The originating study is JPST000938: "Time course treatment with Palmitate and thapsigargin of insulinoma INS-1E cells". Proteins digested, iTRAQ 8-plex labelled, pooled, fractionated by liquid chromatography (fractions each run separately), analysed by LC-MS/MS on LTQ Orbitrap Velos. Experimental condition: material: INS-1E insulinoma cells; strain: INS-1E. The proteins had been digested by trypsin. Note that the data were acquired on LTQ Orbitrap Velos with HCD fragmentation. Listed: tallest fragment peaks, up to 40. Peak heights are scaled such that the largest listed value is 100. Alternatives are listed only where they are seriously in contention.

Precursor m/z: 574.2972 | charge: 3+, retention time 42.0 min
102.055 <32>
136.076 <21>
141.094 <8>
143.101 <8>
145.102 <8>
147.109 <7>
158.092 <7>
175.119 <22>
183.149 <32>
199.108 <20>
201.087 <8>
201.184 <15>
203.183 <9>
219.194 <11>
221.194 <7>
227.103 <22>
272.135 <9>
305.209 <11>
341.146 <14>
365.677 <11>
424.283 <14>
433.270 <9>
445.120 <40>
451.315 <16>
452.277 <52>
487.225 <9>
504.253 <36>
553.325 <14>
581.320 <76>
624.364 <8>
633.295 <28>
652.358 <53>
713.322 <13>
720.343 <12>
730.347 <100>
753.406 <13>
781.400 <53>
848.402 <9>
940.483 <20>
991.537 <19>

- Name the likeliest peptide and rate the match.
  [iTRAQ8plex]-FEAEPLPENTNR
Certainty: very strong

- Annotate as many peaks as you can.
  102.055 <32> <imm E>
136.076 <21> <unassigned>
141.094 <8> <unassigned>
143.101 <8> <unassigned>
145.102 <8> <unassigned>
147.109 <7> <unassigned>
158.092 <7> <y_1-NH3>
175.119 <22> <y_1>
183.149 <32> <unassigned>
199.108 <20> <internal EP-CO>
201.087 <8> <internal EA>
201.184 <15> <unassigned>
203.183 <9> <unassigned>
219.194 <11> <unassigned>
221.194 <7> <unassigned>
227.103 <22> <internal EP>
272.135 <9> <y_2-NH3>
305.209 <11> <cleaved tag>
341.146 <14> <internal PEN>
365.677 <11> <y_6++>
424.283 <14> <a_1>
433.270 <9> <unassigned>
445.120 <40> <unassigned>
451.315 <16> <unassigned>
452.277 <52> <b_1>
487.225 <9> <y_4-NH3>
504.253 <36> <y_4>
553.325 <14> <a_2>
581.320 <76> <b_2>
624.364 <8> <a_3>
633.295 <28> <y_5>
652.358 <53> <b_3>
713.322 <13> <y_6-NH3>
720.343 <12> <unassigned>
730.347 <100> <y_6>
753.406 <13> <a_4>
781.400 <53> <b_4>
848.402 <9> <unassigned>
940.483 <20> <y_8>
991.537 <19> <b_6>